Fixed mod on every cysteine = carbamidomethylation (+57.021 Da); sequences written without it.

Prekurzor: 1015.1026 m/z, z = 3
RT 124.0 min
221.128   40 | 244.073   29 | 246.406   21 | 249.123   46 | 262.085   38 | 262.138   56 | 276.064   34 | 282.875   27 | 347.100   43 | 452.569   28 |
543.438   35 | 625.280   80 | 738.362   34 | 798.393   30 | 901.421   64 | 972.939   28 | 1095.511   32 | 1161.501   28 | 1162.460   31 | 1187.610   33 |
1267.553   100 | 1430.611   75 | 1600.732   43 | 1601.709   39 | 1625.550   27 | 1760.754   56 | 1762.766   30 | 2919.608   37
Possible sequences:
#1 FTCTTNVCDAICGIYGDGHYITFDDK (fairly confident, 90%)
Molecular formula: C131H191N33O45S3 | Calculated mass: 3042.2834 Da | Mass error: +0.8 ppm | Bonds covered: 11 of 25 | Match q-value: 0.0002 | Protein match: VWFD domain-containing protein (A0A671UB16) | Location: 774-799 | Protein's organism: Sparus aurata | Residues the ladder does not order: F1-T2, C3-D9, A10-I11, G13-I14, G16-D17, G18-H19, T22-D24, D25-K26
Matched peaks: [(262.138, "y(2)"), (625.280, "y(5)"), (738.362, "y(6)"), (901.421, "y(7)"), (1095.511, "y(9)"), (1267.553, "y(11)"), (1430.611, "y(12)"), (1600.732, "y(14)"), (1760.754, "y(15)"), (972.939, "y(17)++"), (249.123, "b(2)"), (221.128, "a(2)"), (244.073, "internal-TC-H2O"), (262.085, "internal-TC"), (276.064, "internal-CD"), (347.100, "internal-CDA")]

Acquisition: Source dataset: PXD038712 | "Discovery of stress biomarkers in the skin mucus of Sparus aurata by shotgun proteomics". This sample is of Sparus aurata origin. Sample conditions: material: skin mucus; treatment: hypoxia. The proteins were cleaved with trypsin. MS used: Q Exactive.